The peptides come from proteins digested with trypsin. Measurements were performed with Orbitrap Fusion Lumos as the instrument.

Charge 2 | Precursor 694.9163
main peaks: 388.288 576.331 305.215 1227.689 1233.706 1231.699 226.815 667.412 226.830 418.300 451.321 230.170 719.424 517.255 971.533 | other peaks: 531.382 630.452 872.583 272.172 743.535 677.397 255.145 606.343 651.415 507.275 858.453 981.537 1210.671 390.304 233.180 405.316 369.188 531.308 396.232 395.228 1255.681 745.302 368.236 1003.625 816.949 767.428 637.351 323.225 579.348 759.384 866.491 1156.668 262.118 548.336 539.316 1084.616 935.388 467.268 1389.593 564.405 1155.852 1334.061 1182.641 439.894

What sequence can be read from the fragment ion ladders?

The neutral mass calculated from the precursor m/z 694.9163 and charge 2+ is 1387.818 Da.

The y series goes from the C-terminus, and its starting value is water plus a proton (19.018):
y2 272.172: +253.154 = a gap that fits P + R (order open)
y4 517.255: +245.083 = a gap that fits M + N (order open)
y6 759.384: +242.129 = a gap that fits E + L/I (order open)
y7 858.453: +99.069 = V
y8 971.533: +113.080 = L/I
Going from the last y ion to the whole peptide (MH+): 417.29 = L/I with the terminal +304.21

b-ion series, N-terminus onward, starting at 1.007 (a proton):
b1 418.300: +417.293 = L/I with the terminal +304.21
b2 531.382: +113.082 = L/I
b3 630.452: +99.070 = V
b4 743.535: +113.083 = L/I
b5 872.583: +129.048 = E
b6 1003.625: +131.042 = M
Between the last b ion and the whole peptide (MH+ - H2O): 367.19 = residues left unassigned

Across the two ladders, b 1003.625 to the complement of y 272.172: 114.04 = N

Result: (+304.21)-LLVLEMN[gap 253.154], incomplete where a mass is shown. Read L as L or I.

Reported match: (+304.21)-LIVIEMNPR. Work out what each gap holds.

PR accounts for the 253.154 gap (calc. 253.154).
Its calculated mass is 1387.818 Da, and the precursor gives 1387.818.

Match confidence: confident
Explained peaks: 255.145 [y2-NH3], 272.172 [y2], 305.215 [intact tag], 369.188 [y3-NH3], 390.304 [a1], 418.300 [b1], 517.255 [y4], 531.382 [b2], 630.452 [b3], 743.535 [b4], 759.384 [y6], 858.453 [y7], 872.583 [b5], 971.533 [y8], 1003.625 [b6]